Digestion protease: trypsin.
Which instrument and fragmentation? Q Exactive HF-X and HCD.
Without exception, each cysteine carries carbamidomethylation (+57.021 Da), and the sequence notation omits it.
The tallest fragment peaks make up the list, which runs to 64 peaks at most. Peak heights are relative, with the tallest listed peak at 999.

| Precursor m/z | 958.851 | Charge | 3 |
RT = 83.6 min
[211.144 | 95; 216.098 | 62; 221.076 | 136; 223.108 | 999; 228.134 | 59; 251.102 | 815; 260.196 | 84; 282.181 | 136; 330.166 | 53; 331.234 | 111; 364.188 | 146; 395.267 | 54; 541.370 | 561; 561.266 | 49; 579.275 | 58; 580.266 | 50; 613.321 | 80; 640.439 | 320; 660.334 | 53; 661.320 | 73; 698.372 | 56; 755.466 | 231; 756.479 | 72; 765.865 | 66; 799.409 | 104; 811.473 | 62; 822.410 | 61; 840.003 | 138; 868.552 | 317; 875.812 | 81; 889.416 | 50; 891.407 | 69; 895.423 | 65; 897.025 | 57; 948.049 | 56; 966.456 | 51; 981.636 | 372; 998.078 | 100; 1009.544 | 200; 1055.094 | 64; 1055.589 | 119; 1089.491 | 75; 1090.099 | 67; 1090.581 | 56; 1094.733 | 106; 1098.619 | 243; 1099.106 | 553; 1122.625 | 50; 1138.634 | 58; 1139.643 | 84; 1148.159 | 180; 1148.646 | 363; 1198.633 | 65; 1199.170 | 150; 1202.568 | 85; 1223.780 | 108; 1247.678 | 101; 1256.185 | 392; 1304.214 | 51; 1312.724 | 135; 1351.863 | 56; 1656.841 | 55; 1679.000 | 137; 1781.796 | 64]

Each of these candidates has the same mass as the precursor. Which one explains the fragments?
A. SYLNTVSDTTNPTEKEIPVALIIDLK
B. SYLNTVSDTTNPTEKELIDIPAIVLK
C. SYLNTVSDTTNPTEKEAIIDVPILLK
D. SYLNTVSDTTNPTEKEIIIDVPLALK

The peptide is SYLNTVSDTTNPTEKEIIIDVPLALK (D). The matched b and y ions number 18 for A, 20 for B, 17 for C and 23 for D.

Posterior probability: 99%
What each peak is:
223.108,a2+
251.102,b2+
541.370,y5+
1099.106,y20++
1256.185,y23++
981.636,y9+
1148.646,y21++
640.439,y6+
868.552,y8+
755.466,y7+
1199.170,y22++
364.188,b3+
840.003,y15++
1679.000,y15+
282.181,PLA internal
1312.724,y24++
1055.589,y19++
331.234,y3+
1223.780,y11+
1094.733,y10+
1247.678,y23-NH3++
998.078,y18++
211.144,PL internal
1139.643,y21-H2O++
260.196,y2+
661.320,b6-NH3+
1090.099,y20-H2O++
216.098,NT internal
228.134,LN internal
579.275,b5+
897.025,y16++
1090.581,y20-NH3++
698.372,PTEKEI internal
1351.863,y12+
395.267,PLAL internal
660.334,b6-H2O+
1304.214,y24-NH3++
561.266,b5-H2O+